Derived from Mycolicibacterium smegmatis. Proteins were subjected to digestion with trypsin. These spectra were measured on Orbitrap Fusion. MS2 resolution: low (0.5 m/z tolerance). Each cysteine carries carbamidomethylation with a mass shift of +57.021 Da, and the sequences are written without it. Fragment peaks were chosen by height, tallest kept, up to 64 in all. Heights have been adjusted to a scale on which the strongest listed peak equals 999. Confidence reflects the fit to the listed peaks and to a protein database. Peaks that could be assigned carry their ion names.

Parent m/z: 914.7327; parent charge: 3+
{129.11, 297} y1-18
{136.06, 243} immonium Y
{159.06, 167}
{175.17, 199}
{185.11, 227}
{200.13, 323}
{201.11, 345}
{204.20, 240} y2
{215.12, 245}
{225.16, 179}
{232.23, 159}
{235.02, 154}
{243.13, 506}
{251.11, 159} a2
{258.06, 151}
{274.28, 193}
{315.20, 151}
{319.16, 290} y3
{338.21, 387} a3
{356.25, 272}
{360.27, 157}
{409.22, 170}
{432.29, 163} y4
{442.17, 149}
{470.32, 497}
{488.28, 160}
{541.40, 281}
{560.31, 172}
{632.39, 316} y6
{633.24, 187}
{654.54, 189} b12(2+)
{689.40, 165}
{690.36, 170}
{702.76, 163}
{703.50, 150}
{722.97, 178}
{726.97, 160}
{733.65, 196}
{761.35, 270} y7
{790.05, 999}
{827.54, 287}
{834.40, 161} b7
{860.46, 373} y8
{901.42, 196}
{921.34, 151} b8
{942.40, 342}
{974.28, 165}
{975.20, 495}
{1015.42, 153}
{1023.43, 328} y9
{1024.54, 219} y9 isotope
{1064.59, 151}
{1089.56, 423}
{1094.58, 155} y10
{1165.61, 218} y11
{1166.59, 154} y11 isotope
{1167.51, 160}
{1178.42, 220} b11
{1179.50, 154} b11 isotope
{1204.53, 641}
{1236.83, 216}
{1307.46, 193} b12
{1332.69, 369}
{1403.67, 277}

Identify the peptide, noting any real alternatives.
DYSEHAMSAGEEAQAAAYVEAEIDGK
Posterior probability: 0.99

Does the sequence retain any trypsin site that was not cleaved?
No missed sites.

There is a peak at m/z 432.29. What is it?
m/z 432.29 is labelled y4, which refers to the last 4 residues (IDGK), charge 1+.

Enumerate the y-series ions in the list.
y2, y3, y4, y6, y7, y8, y9, y10 and y11.